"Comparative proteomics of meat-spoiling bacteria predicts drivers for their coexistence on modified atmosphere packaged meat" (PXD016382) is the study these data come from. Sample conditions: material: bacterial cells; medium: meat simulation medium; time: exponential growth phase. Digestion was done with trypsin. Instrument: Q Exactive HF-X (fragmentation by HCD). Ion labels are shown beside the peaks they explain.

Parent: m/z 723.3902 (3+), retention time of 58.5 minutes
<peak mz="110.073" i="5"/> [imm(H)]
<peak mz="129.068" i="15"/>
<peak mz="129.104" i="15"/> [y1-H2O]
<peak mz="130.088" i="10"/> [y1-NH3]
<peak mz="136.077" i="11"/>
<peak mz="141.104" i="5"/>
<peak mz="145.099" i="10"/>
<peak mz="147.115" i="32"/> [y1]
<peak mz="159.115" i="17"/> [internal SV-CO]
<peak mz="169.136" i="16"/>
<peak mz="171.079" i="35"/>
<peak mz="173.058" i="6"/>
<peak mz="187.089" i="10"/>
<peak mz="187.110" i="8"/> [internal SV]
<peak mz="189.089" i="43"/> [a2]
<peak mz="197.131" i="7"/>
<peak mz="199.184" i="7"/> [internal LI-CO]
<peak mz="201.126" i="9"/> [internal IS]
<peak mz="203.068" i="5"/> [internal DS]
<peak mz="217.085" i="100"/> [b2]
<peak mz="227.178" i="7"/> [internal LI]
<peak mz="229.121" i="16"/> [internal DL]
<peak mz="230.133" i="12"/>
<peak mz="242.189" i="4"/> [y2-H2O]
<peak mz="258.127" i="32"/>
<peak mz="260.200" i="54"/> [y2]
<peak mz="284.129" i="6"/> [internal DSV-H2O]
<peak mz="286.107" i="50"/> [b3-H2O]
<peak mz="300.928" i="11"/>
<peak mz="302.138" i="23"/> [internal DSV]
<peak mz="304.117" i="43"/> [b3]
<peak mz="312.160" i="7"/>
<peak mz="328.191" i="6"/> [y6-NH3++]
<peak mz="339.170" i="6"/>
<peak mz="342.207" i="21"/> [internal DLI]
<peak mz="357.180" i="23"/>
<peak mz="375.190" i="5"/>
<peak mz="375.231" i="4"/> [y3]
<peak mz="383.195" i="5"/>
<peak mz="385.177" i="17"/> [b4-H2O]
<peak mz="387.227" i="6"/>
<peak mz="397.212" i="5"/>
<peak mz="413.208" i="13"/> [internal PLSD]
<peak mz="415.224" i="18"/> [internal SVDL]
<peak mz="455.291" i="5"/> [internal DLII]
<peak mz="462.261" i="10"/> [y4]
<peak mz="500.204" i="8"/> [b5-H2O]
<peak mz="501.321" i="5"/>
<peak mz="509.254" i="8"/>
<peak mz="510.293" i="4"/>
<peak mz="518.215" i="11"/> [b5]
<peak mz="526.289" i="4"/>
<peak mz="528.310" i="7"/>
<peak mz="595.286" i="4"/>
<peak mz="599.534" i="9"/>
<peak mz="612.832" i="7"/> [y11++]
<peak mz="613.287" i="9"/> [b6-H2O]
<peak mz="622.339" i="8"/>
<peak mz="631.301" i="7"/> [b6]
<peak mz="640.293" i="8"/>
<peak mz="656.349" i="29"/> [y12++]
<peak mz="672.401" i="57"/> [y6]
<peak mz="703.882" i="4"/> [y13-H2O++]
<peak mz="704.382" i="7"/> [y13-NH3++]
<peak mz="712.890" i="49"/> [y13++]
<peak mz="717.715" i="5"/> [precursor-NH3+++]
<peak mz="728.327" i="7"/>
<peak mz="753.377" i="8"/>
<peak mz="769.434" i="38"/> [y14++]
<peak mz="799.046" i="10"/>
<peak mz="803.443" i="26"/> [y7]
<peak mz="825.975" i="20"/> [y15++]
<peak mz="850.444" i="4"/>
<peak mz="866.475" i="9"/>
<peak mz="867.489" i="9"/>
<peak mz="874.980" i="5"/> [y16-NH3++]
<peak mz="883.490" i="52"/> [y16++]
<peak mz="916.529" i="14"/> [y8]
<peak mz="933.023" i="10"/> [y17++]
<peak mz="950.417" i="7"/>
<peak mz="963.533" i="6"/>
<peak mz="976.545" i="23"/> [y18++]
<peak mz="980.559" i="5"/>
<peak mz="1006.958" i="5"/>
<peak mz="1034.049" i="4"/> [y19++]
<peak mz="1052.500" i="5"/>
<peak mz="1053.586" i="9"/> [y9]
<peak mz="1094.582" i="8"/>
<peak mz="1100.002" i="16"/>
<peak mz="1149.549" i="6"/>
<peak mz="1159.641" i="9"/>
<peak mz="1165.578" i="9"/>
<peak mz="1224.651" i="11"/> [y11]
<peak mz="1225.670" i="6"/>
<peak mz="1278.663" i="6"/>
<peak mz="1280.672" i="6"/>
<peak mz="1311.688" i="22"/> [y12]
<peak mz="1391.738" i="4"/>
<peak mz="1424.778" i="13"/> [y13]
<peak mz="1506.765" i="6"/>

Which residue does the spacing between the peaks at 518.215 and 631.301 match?
Difference 113.086, in line with leucine or isoleucine (L/I) (residue mass 113.084).

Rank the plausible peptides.
* TDSVDLIISGNHLMPLSDIK (confident, 99%)

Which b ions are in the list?
b2, b3, b5 and b6.

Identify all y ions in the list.
y1, y2, y3, y4, y6, y7, y8, y9, y11, y12, y13, y14, y15, y16, y17, y18 and y19.

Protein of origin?
UDP-N-acetylmuramoylalanine--D-glutamate ligase (murD, A0AB35FYL0, Leuconostoc gelidum), residues 252 to 271.

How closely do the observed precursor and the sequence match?
That is an error of +13.5 ppm, since the calculated m/z is 723.3804.